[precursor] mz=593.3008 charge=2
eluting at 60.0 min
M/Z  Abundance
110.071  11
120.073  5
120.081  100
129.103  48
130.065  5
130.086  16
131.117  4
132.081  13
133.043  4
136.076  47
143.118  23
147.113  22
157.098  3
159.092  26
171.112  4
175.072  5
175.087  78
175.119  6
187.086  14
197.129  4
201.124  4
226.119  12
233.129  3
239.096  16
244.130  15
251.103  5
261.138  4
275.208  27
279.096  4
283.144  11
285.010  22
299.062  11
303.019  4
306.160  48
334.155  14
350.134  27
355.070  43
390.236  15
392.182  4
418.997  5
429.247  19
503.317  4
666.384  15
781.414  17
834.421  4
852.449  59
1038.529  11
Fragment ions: 120.081: imm(F) | 129.103: y1-H2O+ | 130.086: y1-NH3+ | 136.076: imm(Y) | 147.113: y1+ | 159.092: imm(W) | 244.130: DK internal | 251.103: DY-CO internal | 275.208: y2+ | 279.096: DY internal | 306.160: a2+ | 334.155: b2+ | 350.134: ADY internal | 390.236: y3+ | 392.182: DYI internal | 503.317: y4+ | 666.384: y5+ | 781.414: y6+ | 852.449: y7+ | 1038.529: y8+
Sequence: FWADYIDKK
Reliability: 0.99
Monoisotopic mass: 1184.5866 Da
Intensity explained: 61%
Cleavages seen: 8 of 8

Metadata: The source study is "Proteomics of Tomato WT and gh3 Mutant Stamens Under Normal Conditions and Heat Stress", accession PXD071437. In terms of species, the sample is from Solanum lycopersicum. Digestion enzyme: trypsin. Measured on Q Exactive.